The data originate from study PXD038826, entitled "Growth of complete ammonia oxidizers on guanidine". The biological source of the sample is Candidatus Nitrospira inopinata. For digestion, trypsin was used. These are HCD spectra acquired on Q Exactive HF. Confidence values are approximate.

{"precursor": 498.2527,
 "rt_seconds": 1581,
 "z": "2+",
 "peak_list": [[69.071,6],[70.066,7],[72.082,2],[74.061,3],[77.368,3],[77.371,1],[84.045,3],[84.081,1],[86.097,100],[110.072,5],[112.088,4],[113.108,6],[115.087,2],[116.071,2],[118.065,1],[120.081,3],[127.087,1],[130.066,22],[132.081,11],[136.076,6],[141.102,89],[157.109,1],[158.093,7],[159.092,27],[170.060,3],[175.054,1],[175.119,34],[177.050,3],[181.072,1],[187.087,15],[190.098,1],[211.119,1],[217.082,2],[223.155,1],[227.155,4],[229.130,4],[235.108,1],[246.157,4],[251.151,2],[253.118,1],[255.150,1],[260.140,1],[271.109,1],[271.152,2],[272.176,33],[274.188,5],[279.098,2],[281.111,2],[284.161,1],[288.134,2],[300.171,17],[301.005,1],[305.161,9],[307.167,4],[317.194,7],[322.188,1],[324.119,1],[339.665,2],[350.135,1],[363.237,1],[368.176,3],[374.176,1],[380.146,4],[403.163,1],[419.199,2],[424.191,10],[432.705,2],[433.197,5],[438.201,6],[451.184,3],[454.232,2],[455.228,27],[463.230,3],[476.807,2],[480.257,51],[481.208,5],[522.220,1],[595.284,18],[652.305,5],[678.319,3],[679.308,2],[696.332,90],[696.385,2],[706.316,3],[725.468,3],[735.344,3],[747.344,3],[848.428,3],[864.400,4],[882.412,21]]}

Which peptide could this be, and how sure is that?
IWTDYAAR
Estimated confidence: 99%
Also possible: none found

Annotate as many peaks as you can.
74.061 (Imm-T), 86.097 (Imm-L/I), 112.088 (Imm-R-17), 136.076 (Imm-Y), 157.109 (y(1)-18), 158.093 (y(1)-17), 159.092 (Imm-W), 175.119 (y(1)), 217.082 (internal-TD), 229.130 (y(2)-17), 235.108 (internal-YA), 246.157 (y(2)), 260.140 (internal-WT-28), 272.176 (a(2)), 279.098 (internal-DY), 288.134 (internal-WT), 300.171 (b(2)), 317.194 (y(3)), 339.665 (y(6)-18(2+)), 350.135 (internal-DYA), 380.146 (internal-TDY), 403.163 (internal-WTD), 432.705 (y(7)-18(2+)), 433.197 (y(7)-17(2+)), 451.184 (internal-TDYA), 463.230 (y(4)-17), 480.257 (y(4)), 595.284 (y(5)), 678.319 (y(6)-18), 679.308 (b(5)), 696.332 (y(6)), 864.400 (y(7)-18), 882.412 (y(7))

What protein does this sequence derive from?
YncE family protein (NITINOP_0139, A0A0S4KS31), residues 160 to 167.

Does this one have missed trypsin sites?
Zero.